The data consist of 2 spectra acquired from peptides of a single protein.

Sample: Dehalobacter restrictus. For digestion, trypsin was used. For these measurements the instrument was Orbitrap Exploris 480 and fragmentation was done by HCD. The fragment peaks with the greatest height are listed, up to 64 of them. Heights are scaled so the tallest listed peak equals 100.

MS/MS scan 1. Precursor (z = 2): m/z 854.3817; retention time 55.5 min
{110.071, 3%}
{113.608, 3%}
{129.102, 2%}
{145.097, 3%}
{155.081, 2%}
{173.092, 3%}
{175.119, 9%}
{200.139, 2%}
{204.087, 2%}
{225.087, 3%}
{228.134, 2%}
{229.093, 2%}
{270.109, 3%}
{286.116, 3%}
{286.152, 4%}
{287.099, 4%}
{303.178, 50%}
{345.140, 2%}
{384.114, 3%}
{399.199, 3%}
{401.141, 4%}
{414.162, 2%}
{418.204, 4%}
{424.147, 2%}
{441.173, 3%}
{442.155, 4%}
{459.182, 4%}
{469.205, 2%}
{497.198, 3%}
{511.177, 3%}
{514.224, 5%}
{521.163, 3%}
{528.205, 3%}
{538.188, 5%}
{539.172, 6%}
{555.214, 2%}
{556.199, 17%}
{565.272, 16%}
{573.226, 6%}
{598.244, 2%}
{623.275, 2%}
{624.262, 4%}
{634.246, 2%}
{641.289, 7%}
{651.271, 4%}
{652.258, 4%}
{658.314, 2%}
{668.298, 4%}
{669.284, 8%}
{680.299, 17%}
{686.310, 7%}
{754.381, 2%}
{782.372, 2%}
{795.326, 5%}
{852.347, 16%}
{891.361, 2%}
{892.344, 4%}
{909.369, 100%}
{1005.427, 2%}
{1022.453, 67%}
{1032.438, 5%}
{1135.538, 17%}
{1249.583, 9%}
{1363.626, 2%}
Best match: ATN[+0.9840]GNNLLGGDDFDQR (0.98)
Labelled peaks:
m/z 175.12: y1
m/z 303.18: y2
m/z 418.20: y3
m/z 565.27: y4
m/z 680.30: y5
m/z 795.33: y6
m/z 852.35: y7
m/z 909.37: y8
m/z 1022.45: y9
m/z 1135.54: y10
m/z 1249.58: y11
m/z 1363.63: y12
m/z 173.09: b2
m/z 345.14: b4
m/z 459.18: b5
m/z 573.23: b6
m/z 686.31: b7
m/z 286.15: y2-17
m/z 891.36: y8-18
m/z 892.34: y8-17
m/z 1005.43: y9-17
m/z 155.08: b2-18
m/z 270.11: b3-18
m/z 441.17: b5-18
m/z 442.16: b5-17
m/z 555.21: b6-18
m/z 556.20: b6-17
m/z 668.30: b7-18
m/z 669.28: b7-17
m/z 782.37: b8-17
m/z 145.10: a2
m/z 658.31: a7
m/z 200.14: int. NL-28
m/z 228.13: int. NL
m/z 229.09: int. NN
m/z 286.12: int. GNN
m/z 287.10: int. N[+0.9840]GN
m/z 399.20: int. GNNL
m/z 401.14: int. N[+0.9840]GNN

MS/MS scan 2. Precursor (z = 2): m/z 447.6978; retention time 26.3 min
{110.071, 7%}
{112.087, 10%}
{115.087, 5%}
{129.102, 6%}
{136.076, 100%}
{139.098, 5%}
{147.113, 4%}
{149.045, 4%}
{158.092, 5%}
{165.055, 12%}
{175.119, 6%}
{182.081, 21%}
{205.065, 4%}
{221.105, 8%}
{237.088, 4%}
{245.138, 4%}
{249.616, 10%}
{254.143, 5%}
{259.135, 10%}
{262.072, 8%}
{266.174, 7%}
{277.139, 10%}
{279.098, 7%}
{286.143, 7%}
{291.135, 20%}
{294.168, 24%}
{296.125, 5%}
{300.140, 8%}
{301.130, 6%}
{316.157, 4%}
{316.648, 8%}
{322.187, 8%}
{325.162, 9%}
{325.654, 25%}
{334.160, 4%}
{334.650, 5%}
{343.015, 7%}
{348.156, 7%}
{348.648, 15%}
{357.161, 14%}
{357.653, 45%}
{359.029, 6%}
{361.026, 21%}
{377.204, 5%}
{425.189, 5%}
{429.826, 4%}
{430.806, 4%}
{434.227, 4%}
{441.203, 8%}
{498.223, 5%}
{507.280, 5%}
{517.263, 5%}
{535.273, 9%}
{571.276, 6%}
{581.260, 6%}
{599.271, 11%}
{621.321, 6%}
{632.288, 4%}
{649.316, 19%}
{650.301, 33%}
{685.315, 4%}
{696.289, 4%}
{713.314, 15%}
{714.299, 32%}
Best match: RHM[+15.9949]GTNY (0.98)
Labelled peaks:
m/z 182.08: y1
m/z 296.13: y2
m/z 294.17: b2
m/z 441.20: b3
m/z 498.22: b4
m/z 249.62: b4^2+
m/z 599.27: b5
m/z 300.14: b5^2+
m/z 713.31: b6
m/z 357.16: b6^2+
m/z 279.10: y2-17
m/z 277.14: b2-17
m/z 377.20: b3-64
m/z 434.23: b4-64
m/z 535.27: b5-64
m/z 581.26: b5-18
m/z 291.14: b5-18^2+
m/z 649.32: b6-64
m/z 696.29: b6-17
m/z 348.16: b6-18^2+
m/z 348.65: b6-17^2+
m/z 266.17: a2
m/z 571.28: a5
m/z 685.32: a6
m/z 205.07: int. M[+15.9949]G
m/z 110.07: imm(H)
m/z 112.09: imm(R-17)
m/z 136.08: imm(Y)

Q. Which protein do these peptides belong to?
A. Chaperone protein DnaK (dnaK, A0A857DFR9).

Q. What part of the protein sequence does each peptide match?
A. RHMGTNY (71-77), ATNGNNLLGGDDFDQR (191-206).

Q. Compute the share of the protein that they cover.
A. The peptides include 23 of the 619 residues of the protein (4%).